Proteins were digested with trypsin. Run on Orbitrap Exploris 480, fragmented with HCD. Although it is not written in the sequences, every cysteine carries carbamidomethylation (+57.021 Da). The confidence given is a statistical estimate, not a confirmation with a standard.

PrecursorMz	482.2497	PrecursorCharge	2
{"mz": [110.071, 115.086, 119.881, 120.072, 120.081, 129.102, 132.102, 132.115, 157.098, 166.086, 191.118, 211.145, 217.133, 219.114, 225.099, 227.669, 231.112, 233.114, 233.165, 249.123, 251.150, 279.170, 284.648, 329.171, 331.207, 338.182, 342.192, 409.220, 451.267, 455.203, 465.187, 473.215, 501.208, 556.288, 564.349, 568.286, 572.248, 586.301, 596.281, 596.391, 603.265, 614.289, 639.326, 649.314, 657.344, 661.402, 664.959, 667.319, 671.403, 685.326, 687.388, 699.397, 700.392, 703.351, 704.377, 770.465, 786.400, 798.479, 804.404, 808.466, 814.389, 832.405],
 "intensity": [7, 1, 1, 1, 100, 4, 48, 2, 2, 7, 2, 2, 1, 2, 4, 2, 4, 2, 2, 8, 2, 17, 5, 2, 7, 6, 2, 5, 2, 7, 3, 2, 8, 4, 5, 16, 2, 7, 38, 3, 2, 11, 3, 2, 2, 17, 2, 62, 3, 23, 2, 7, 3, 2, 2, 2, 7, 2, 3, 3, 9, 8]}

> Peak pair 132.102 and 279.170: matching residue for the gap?
A gap of 147.068 fits phenylalanine (F), residue mass 147.068.

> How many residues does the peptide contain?
A total of 8 residues.

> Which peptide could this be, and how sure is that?
#1 EFSHIAFL	high, 95%

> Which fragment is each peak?
110.071 immonium H; 120.081 immonium F; 132.102 y1; 191.118 internal-AF-CO; 219.114 internal-AF; 225.099 internal-SH; 249.123 a2; 251.150 internal-HI; 279.170 y2; 338.182 internal-SHI; 409.220 internal-SHIA; 473.215 a4; 501.208 b4; 586.301 a5; 596.281 b5-H2O; 614.289 b5; 667.319 b6-H2O; 685.326 b6; 687.388 y6; 804.404 a7; 814.389 b7-H2O; 832.405 b7

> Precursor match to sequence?
We calculate m/z 482.2504, so the error is -1.4 ppm.

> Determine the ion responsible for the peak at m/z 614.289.
That peak, m/z 614.289, is b5: the first 5 residues (EFSHI), charge 1+.